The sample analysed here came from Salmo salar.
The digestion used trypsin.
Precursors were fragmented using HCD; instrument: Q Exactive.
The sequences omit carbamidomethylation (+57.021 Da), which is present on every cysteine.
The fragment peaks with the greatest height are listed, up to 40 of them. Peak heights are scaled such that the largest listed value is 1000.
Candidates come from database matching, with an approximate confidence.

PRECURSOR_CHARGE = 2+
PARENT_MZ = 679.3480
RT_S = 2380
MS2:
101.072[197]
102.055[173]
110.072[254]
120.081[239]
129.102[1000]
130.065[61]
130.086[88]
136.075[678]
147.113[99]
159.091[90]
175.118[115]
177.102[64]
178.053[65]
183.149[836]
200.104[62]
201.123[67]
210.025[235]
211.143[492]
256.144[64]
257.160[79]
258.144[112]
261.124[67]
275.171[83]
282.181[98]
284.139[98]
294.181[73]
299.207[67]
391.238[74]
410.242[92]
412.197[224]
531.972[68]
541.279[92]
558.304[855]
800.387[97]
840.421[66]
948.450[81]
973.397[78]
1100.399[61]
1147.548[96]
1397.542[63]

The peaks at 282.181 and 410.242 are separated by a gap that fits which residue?
The difference is 128.061, which corresponds to glutamine (Q), residue mass 128.059.

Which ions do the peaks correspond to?
101.072 imm. Q | 120.081 imm. F | 129.102 y1-H2O | 130.086 y1-NH3 | 147.113 y1 | 159.091 imm. W | 183.149 a2 | 200.104 int. AQ | 211.143 b2 | 256.144 int. PW-CO | 257.160 y2-H2O | 258.144 y2-NH3 | 275.171 y2 | 282.181 b3 | 284.139 int. PW | 410.242 b4 | 412.197 int. PWQ | 541.279 y4-NH3 | 558.304 y4 | 800.387 b8 | 948.450 y8 | 1147.548 y10

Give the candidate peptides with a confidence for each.
  PLAQFGADPWQK	confident